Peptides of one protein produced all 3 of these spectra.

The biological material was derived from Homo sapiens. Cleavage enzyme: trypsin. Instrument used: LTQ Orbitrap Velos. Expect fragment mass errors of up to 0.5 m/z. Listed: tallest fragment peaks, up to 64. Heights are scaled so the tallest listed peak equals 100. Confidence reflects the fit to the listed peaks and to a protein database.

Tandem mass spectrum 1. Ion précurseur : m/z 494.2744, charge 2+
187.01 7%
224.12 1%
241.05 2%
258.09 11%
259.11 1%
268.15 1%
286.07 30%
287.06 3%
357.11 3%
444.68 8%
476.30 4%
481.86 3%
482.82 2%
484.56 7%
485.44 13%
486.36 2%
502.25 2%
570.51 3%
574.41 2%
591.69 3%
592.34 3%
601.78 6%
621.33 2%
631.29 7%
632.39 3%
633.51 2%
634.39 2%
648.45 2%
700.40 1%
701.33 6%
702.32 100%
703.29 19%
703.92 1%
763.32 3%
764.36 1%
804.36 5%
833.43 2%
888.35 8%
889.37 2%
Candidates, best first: {"VWAEYALK[Label:13C(6)15N(2)]": "very strong, 99%"}
Assigned peaks:
- y4, 502.25
- y6, 702.32
- y7, 888.35
- y7++, 444.68
- b2, 286.07
- b3, 357.11
- b7, 833.43
- a2, 258.09
- a5, 621.33
- precursor-H2O++, 485.44
- y6 iso1, 703.29
- y7 iso1, 889.37

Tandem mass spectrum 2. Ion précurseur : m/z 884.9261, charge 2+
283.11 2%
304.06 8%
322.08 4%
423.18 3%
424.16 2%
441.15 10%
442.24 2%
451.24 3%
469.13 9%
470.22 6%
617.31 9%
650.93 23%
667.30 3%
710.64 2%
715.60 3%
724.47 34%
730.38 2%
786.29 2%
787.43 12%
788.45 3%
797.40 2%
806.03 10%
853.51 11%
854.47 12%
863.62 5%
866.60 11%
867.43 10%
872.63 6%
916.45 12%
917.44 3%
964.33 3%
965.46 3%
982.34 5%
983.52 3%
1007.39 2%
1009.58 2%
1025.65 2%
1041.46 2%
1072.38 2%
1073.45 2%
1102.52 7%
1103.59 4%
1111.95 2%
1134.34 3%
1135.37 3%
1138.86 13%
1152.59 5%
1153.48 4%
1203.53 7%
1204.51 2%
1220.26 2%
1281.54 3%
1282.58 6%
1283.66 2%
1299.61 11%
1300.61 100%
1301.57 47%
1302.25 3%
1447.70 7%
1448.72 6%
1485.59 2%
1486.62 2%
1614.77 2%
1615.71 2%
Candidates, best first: {"GTYFPTWEGLFWEK[Label:13C(6)15N(2)]": "very strong, 99%"}
Assigned peaks:
- y3, 470.22
- y4, 617.31
- y5, 730.38
- y6, 787.43
- y7, 916.45
- y8, 1102.52
- y9, 1203.53
- y10, 1300.61
- y10++, 650.93
- y11, 1447.70
- y11++, 724.47
- y12++, 806.03
- b3, 322.08
- b4, 469.13
- b6, 667.30
- b7, 853.51
- b8, 982.34
- b10, 1152.59
- b11, 1299.61
- b12, 1485.59
- b13, 1614.77
- b3-H2O, 304.06
- b4-H2O, 451.24
- b8-H2O, 964.33
- b11-H2O, 1281.54
- a4, 441.15
- y6 iso1, 788.45
- y7 iso1, 917.44
- b8 iso1, 983.52
- y8 iso1, 1103.59
- b10 iso1, 1153.48
- y9 iso1, 1204.51
- y10 iso1, 1301.57
- y11 iso1, 1448.72
- b12 iso1, 1486.62
- b13 iso1, 1615.71

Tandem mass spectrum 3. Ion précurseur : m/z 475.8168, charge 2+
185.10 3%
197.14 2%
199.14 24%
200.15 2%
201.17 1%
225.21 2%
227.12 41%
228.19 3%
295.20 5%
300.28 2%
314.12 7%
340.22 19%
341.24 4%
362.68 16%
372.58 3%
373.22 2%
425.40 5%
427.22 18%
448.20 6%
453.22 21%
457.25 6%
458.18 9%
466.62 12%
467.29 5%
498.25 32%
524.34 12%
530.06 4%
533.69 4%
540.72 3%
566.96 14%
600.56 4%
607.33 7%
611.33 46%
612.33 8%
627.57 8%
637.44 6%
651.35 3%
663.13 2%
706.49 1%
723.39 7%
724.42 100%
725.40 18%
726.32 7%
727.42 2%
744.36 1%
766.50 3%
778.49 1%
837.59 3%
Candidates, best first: {"LLILALER[Label:13C(6)15N(4)]": "very strong, 99%"}
Assigned peaks:
- y1, 185.10
- y2, 314.12
- y3, 427.22
- y4, 498.25
- y5, 611.33
- y6, 724.42
- y6++, 362.68
- y7, 837.59
- b2, 227.12
- b3, 340.22
- b4, 453.22
- b5, 524.34
- b6, 637.44
- b7, 766.50
- a2, 199.14
- a4, 425.40
- precursor-H2O++, 466.62
- y5 iso1, 612.33
- y6 iso1, 725.40

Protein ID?
Pre-mRNA-processing-splicing factor 8 (PRPF8, Q6P2Q9).